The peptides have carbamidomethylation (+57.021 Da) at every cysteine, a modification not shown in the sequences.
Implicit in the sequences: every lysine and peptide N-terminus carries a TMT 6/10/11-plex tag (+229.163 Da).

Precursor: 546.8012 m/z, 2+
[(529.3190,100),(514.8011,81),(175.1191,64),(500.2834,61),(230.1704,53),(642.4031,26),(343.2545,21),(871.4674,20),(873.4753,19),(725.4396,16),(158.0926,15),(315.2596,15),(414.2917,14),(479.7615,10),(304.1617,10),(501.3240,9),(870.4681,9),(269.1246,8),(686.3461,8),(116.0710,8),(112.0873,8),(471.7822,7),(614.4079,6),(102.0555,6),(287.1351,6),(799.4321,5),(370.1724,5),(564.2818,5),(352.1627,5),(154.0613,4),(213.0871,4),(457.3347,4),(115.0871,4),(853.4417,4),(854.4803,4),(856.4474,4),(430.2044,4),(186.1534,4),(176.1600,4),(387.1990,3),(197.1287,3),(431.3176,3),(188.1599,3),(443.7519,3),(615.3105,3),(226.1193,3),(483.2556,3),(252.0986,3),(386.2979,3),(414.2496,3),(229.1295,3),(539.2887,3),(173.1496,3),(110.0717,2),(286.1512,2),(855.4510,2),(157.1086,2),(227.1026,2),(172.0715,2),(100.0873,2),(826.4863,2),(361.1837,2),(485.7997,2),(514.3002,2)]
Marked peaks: 175.1191 [y1 +R], 304.1617 [y2 +E], 564.2818 [y4 +LM(ox)], 343.2545 [b1 +L], 414.2917 [b2 +A], 529.3190 [b3 +D], 642.4031 [b4 +L], 157.1086 [y1-H2O], 158.0926 [y1-NH3], 286.1512 [y2-H2O], 287.1351 [y2-NH3], 387.1990 [y3-CH4SO], 500.2834 [y4-CH4SO], 615.3105 [y5-CH4SO], 686.3461 [y6-CH4SO], 725.4396 [b5-CH4SO], 854.4803 [b6-CH4SO], 315.2596 [a1], 386.2979 [a2], 501.3240 [a3], 614.4079 [a4], 514.8011 [prec-CH4SO++], 102.0555 [immonium E], 112.0873 [immonium R-NH3], 230.1704 [tag ion]
Putative IDs: {"LADLM(ox)ER": 0.99}
Calculated monoisotopic mass: 1091.5848 Da | Precursor error: +2.8 ppm | Matched intensity: 74% | Cleavages seen: 6 of 6 | Order not shown by the fragments: none

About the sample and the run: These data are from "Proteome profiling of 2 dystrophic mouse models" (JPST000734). Organism(s): Mus musculus. The sample: strain: C57BL/6 background; material: tibialis anterior muscle; health: mixed: healthy and Duchenne muscular dystrophy models; time: 80 weeks of age; multiplexed genotypes: wild type, mdx, mdx52 (3 mice each); fraction: IEF fraction 40. Protease: trypsin. Instrument: Q Exactive, HCD.